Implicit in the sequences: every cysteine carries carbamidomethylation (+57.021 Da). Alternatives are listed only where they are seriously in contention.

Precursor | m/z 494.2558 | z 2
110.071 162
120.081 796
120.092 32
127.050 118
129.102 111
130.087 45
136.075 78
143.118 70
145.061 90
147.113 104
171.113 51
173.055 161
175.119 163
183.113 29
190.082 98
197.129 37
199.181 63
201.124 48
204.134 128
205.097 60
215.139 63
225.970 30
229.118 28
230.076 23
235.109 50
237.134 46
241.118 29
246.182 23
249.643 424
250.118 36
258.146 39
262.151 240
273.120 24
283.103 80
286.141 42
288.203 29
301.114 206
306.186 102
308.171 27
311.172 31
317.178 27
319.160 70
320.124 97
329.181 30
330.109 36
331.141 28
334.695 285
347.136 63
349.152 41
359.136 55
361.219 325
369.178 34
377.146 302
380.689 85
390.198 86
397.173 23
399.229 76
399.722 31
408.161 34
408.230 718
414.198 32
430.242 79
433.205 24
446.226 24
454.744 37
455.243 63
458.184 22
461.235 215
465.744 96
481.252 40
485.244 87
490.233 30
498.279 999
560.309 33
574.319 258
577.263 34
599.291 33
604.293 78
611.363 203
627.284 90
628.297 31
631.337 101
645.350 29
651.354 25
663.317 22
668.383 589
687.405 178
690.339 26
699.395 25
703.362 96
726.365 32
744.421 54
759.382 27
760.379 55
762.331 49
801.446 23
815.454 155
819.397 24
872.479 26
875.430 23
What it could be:
1. GDFGIHVSR | 99%
Formula: C43H66N14O13
Calculated mass: 986.4934 Da
Intensity explained: 64%
Measured neutral mass: 986.497 Da
Residues whose order the peaks leave open: none
What each peak is: 110.071 is immonium H; 120.081 is immonium F; 143.118 is internal-GI-CO; 145.061 is a2; 171.113 is internal-GI; 173.055 is b2; 175.119 is y1; 205.097 is internal-FG; 237.134 is internal-HV; 249.643 is y4²⁺; 262.151 is y2; 306.186 is y5²⁺; 308.171 is internal-GIH; 320.124 is b3; 334.695 is y6²⁺; 349.152 is a4; 359.136 is b4-H2O; 361.219 is y3; 377.146 is b4; 399.229 is y7-H2O²⁺; 408.230 is y7²⁺; 455.243 is internal-FGIH; 465.744 is y8²⁺; 481.252 is y4-NH3; 485.244 is precursor-H2O²⁺; 490.233 is b5; 498.279 is y4; 599.291 is a6; 611.363 is y5; 627.284 is b6; 651.354 is y6-NH3; 668.383 is y6; 815.454 is y7

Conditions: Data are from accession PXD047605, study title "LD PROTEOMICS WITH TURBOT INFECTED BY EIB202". Derived from Scophthalmus maximus. The sample: material: liver lipid droplets; time: 48 hours post-injection; treatment: PBS injection (control). Enzyme: trypsin. The instrument in this experiment was Q Exactive HF; ions were fragmented by HCD.